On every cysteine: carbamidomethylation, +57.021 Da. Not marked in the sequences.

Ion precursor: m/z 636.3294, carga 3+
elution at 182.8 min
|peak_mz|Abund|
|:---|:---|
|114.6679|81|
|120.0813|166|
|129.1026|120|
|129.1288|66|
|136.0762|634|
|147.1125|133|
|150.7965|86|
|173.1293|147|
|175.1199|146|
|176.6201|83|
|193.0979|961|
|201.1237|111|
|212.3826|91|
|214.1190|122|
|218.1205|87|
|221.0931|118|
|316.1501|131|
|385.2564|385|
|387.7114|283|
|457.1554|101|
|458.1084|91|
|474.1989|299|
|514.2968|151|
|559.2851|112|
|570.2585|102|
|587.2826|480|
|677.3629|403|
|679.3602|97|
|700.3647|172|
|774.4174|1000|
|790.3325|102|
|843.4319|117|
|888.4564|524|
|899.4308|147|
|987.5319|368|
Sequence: GYPDFNLIVNPYEPIR
Posterior probability: 99%
Chemical formula: C90H131N21O25; Bond coverage: 8 of 15; Protein match: 2'-5'-oligoadenylate synthase-like protein (OASL, Q15646); Species: Homo sapiens; Precursor neutral mass: 1905.966 Da; Residues whose order the peaks leave open: G1-Y2, P3-I8, P14-I15
Peak assignments: immonium F (120.0813); immonium Y (136.0762); y1 (175.1199); a2 (193.0979); int(VN) (214.1190); b2 (221.0931); y3 (385.2564); y6(2+) (387.7114); int(PDFN) (474.1989); y4 (514.2968); int(PDFNL) (587.2826); y5 (677.3629); int(PDFNLI) (700.3647); y6 (774.4174); b7-NH3 (790.3325); y7 (888.4564); y8 (987.5319)

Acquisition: Sample: Homo sapiens. Enzymatic digestion was performed using trypsin. The fragmentation method was HCD.